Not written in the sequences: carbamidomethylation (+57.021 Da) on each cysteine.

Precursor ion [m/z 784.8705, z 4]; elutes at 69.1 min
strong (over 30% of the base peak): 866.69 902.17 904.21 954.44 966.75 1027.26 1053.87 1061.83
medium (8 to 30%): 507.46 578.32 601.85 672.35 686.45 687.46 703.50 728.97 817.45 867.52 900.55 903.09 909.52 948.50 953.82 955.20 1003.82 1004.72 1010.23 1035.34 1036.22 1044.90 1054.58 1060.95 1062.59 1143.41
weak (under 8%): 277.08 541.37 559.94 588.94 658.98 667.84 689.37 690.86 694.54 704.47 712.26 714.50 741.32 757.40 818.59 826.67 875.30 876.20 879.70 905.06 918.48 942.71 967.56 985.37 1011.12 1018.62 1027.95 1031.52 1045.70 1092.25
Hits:
- FEVAQELTLSSEAPQEADSFMGVESGHIK [fairly confident, 90%]
Chemical formula: C136H210N34O49S
Bonds covered: 10 of 28
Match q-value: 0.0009
Protein match: Microtubule-associated protein 2 (Map2, P20357)
Measured neutral mass: 3135.453 Da
Residues whose order the peaks leave open: F1-E2, V3-L7, P14-E16, A17-E24, S25-K29
Ions assigned:
b2 277.08
y5 541.37
y16+++ 578.32
y17+++ 601.85
b6-H2O 686.45
y13++ 689.37
b13++ 703.50
b7 817.45
y16++ 866.69
b8-H2O 900.55
y17++ 902.17
b8 918.48
y27+++ 954.44
y18++ 966.75
y19++ 1010.23
b9 1031.52
y20++ 1053.87

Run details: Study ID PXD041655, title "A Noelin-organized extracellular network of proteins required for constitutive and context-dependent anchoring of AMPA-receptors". The study's record names Mus musculus and Rattus norvegicus. The sample: method: Orbitrap Elite, nanoLC-MS/MS, CID top-10, positive; genotype: wild type; treatment: affinity purification with anti-GluA1-4 antibody mix. Cleaved with trypsin. For these spectra the fragmentation method was CID. The fragment scans are low resolution (about ±0.5 m/z).